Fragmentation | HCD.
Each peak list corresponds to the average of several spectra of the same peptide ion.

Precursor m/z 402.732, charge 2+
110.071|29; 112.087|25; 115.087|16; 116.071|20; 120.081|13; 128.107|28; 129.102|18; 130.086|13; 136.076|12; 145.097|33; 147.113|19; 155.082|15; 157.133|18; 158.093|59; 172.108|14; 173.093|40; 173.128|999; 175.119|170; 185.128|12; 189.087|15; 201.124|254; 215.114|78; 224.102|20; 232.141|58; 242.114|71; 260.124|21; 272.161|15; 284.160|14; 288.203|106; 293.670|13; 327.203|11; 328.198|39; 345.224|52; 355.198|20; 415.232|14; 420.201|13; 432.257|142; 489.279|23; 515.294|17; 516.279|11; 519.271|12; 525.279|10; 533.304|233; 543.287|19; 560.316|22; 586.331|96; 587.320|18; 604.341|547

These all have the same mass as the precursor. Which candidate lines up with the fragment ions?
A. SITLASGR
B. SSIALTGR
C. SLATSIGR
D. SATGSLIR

(C)
Count of matched b and y ions: 4 for A, 2 for B, 8 for C and 3 for D.

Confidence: 99%
Labelled peaks: 173.128: a2, 604.341: y6, 201.124: b2, 533.304: y5, 175.119: y1, 432.257: y4, 586.331: y6-18, 215.114: y2-17, 242.114: int. ATS-18, 158.093: y1-17, 232.141: y2, 345.224: y3, 173.093: int. AT, 328.198: y3-17, 145.097: int. AT-28, 112.087: R-17 immonium, 260.124: int. ATS, 355.198: b4-18, 157.133: int. LA-28, 587.320: y6-17, 515.294: y5-18, 189.087: int. TS, 272.161: b3, 155.082: int. AT-18, 415.232: y4-17, 293.670: y6-18^2+, 185.128: int. LA, 516.279: y5-17